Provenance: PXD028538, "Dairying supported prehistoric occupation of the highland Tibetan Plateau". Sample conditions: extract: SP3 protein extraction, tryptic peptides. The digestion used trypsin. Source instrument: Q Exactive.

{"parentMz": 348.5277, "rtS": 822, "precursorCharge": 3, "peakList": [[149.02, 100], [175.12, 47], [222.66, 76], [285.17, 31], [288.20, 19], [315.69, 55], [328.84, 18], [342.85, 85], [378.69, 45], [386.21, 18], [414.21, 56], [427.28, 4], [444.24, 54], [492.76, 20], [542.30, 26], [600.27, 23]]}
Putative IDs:
1) RGAEADRIR, probability 50%
2) RGAEADRLR, probability 50%
Measured neutral mass: 1042.561 Da
Ions assigned, assuming the first:
175.12,y1
288.20,y2
222.66,y3²⁺
315.69,y5²⁺
444.24,y8²⁺
285.17,b3
414.21,b4
600.27,b6
378.69,b7²⁺
427.28,y3-NH3
542.30,y4-NH3
386.21,a4
342.85,precursor-NH3³⁺